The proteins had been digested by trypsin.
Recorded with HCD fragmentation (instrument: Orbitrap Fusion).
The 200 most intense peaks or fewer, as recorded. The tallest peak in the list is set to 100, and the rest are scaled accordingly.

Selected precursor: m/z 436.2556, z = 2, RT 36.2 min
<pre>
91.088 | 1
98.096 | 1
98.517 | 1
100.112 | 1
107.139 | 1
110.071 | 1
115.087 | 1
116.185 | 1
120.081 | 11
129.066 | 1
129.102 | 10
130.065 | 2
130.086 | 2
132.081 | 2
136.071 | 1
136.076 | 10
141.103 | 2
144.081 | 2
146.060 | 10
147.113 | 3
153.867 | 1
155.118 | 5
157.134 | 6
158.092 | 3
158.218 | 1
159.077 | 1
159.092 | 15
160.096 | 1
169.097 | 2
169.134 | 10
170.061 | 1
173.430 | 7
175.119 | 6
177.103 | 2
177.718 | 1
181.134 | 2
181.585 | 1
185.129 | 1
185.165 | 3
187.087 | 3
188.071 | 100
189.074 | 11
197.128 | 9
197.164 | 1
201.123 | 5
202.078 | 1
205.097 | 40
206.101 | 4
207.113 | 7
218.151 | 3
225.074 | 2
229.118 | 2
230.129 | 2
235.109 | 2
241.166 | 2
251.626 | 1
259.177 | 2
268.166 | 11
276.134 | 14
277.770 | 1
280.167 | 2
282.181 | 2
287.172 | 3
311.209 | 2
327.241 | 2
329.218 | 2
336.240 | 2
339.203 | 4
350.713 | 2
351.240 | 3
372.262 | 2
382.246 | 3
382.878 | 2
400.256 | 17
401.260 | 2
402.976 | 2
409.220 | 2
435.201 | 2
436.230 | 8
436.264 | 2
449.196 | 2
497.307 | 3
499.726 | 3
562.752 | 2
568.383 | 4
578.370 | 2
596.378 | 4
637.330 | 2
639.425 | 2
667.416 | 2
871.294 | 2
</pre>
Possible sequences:
- KSIAPVAW - very strong, 98%
Mods: none
Molecular formula: C42H66N10O10
Monoisotopic mass: 870.4963 Da
Explained intensity: 31%
Cleavages seen: 5 of 7
Cleavage: one end was not made by the enzyme
Explained peaks: W immonium = 159.092, W immonium 13C = 160.096, y1-H2O = 187.087, y1 = 205.097, y1 13C = 206.101, internal APV = 268.166, y2 = 276.134, internal IAP = 282.181, b3-H2O = 311.209, b3 = 329.218, internal APVA = 339.203, a4 = 372.262, b4-H2O = 382.246, b4 = 400.256, b4 13C = 401.260, b5 = 497.307, a6 = 568.383, b6-H2O = 578.370, b6 = 596.378, b7 = 667.416